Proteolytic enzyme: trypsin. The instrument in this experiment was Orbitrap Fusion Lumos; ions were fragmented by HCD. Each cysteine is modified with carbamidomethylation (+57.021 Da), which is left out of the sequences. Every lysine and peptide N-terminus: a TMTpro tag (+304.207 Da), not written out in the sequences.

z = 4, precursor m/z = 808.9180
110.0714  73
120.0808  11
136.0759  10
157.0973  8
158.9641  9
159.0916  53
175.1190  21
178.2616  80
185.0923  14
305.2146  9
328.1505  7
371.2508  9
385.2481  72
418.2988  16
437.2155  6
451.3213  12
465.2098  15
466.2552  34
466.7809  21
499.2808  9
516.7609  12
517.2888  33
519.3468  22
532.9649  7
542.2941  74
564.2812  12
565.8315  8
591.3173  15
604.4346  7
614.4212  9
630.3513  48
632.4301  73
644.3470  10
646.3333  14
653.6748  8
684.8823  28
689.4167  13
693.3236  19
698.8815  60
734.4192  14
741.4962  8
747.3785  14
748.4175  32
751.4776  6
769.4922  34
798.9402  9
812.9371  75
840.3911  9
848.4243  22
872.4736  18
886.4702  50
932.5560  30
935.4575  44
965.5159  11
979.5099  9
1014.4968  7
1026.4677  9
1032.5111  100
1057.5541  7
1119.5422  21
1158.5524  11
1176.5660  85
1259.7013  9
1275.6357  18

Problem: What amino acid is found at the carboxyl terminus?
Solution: R = arginine.

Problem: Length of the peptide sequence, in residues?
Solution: Length: 25 residues.

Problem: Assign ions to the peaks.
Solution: 175.1190: y1, 517.2888: y4, 646.3333: y5, 747.3785: y6, 848.4243: y7, 935.4575: y8, 1032.5111: y9, 516.7609: y9^2+, 1119.5422: y10, 1176.5660: y11, 1275.6357: y12, 418.2988: b1, 519.3468: b2, 632.4301: b3, 769.4922: b4, 385.2481: b4^2+, 932.5560: b5, 466.7809: b5^2+, 565.8315: b7^2+, 1259.7013: b8, 630.3513: b8^2+, 698.8815: b9^2+, 466.2552: b9^3+, 748.4175: b10^2+, 499.2808: b10^3+, 812.9371: b11^2+, 542.2941: b11^3+, 886.4702: b12^2+, 591.3173: b12^3+, 979.5099: b13^2+, 1057.5541: b15^2+, 1014.4968: y9-18, 1158.5524: y11-18, 614.4212: b3-18, 751.4776: b4-18, 604.4346: a3, 741.4962: a4, 157.0973: VG internal, 185.0923: SP internal, 328.1505: PTE internal, 465.2098: PTEH internal, 564.2812: PTEHV internal, 693.3236: PTEHVE internal, 110.0714: imm H, 120.0808: imm F, 136.0759: imm Y, 159.0916: imm W, 305.2146: cleaved tag

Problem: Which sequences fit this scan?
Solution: {"LTLHYPTEHVEFWVGSPSTTEGWVR": "99%"}